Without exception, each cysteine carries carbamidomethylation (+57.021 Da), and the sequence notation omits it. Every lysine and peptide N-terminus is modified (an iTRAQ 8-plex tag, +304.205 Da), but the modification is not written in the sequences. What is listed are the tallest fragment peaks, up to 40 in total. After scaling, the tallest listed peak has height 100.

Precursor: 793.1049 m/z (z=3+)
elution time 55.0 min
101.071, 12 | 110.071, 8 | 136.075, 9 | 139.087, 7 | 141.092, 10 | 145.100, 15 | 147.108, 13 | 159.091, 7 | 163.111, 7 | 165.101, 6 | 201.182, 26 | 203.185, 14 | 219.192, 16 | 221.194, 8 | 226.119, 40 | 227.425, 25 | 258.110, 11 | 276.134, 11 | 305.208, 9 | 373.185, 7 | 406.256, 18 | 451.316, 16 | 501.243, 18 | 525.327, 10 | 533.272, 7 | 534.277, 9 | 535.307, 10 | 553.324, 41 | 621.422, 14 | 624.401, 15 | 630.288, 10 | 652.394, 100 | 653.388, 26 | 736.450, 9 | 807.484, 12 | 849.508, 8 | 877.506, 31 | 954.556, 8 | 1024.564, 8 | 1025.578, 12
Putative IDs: {"TFVPQFQEAAFAN(deam)GKL": 0.99}
Mods: deamidation on N13 | Molecular formula: C97[13C]14H169N25[15N]2O30 | Residues whose order the peaks leave open: P4-Q5, Q7-A9, G14-L16
Labelled peaks:
101.071	imm(Q)
226.119	int PQ
258.110	int QE
276.134	int QF
305.208	cleaved tag
373.185	int PQF
406.256	b1
501.243	int PQFQ
525.327	a2
553.324	b2
621.422	y3
624.401	a3
630.288	int PQFQE
652.394	b3
736.450	y4
807.484	y5
849.508	a5
877.506	b5
954.556	y6
1024.564	b6
1025.578	y7

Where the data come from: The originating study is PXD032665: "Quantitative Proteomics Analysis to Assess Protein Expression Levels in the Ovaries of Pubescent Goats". This sample is of Capra hircus origin. Conditions of this sample: strain: Anhui white goat; material: ovary; itraq mix: prepubertal and pubertal ovaries. The proteins had been digested by trypsin. MS used: Q Exactive HF.